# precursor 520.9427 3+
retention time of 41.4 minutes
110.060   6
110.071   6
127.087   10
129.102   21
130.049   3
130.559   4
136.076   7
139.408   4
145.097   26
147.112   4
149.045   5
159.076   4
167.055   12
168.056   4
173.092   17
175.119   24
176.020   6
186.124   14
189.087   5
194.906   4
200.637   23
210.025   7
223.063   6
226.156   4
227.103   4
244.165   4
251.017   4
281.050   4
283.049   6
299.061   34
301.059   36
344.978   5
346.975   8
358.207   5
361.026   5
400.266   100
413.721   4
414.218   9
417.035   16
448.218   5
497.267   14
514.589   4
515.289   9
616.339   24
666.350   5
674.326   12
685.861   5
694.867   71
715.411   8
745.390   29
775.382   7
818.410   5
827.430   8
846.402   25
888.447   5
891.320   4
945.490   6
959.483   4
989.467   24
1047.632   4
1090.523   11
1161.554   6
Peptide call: ATGYRAPEVTDPKR
Probability correct: 99%
Error: +0.4 ppm | Bonds covered: 8 of 13 | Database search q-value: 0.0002 | Neutral mass: 1559.806 Da | Stretches of unproven order: Y4-E8, P12-K13
Fragment assignments: imm. Y at 136.08, a2 at 145.10, internal-TG at 159.08, b2 at 173.09, y1 at 175.12, y3++ at 200.64, internal-PK at 226.16, internal-PE at 227.10, y6++ at 358.21, y3 at 400.27, y7-H2O++ at 413.72, y7-NH3++ at 414.22, y4 at 515.29, y5 at 616.34, y11++ at 666.35, y12-H2O++ at 685.86, y12++ at 694.87, y6 at 715.41, y13++ at 745.39, a8 at 818.41, y7-NH3 at 827.43, b8 at 846.40, b9 at 945.49, b11 at 1161.55

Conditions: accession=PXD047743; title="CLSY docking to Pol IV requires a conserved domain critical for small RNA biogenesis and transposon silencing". Material from Arabidopsis thaliana was analysed. The digesting enzyme was trypsin. The measurements were made on Q Exactive.